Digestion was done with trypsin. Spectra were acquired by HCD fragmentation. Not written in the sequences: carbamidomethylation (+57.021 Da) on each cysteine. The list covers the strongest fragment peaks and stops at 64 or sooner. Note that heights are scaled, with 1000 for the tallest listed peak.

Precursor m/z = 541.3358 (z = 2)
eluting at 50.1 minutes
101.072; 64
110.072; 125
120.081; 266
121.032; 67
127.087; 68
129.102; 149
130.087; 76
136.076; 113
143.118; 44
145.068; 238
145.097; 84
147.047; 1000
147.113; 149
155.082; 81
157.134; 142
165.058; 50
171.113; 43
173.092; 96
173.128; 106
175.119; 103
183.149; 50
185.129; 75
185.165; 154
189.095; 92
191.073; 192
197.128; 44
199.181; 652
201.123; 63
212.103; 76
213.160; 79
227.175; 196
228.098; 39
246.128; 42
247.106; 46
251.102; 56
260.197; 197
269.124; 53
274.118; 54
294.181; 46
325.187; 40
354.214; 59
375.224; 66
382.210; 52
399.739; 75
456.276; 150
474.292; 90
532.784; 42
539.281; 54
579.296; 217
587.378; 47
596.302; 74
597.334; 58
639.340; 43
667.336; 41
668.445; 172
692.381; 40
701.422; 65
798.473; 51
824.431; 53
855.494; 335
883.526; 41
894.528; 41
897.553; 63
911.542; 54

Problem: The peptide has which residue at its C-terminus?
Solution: It is lysine (K).

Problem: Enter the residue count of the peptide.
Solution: Its length is 10 residues.

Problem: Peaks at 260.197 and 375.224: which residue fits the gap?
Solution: A gap of 115.027 fits aspartate (D), residue mass 115.027.

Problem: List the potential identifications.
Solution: LLGPNIVDLK, 99%

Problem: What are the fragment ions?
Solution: 129.102 is y_1-H2O | 130.087 is y_1-NH3 | 147.113 is y_1 | 199.181 is a_2 | 227.175 is b_2 | 260.197 is y_2 | 269.124 is int(GPN) | 325.187 is int(PNI) | 375.224 is y_3 | 382.210 is int(LGPN) | 399.739 is y_7^2 | 474.292 is y_4 | 539.281 is int(PNIVD) | 587.378 is y_5 | 701.422 is y_6 | 798.473 is y_7 | 855.494 is y_8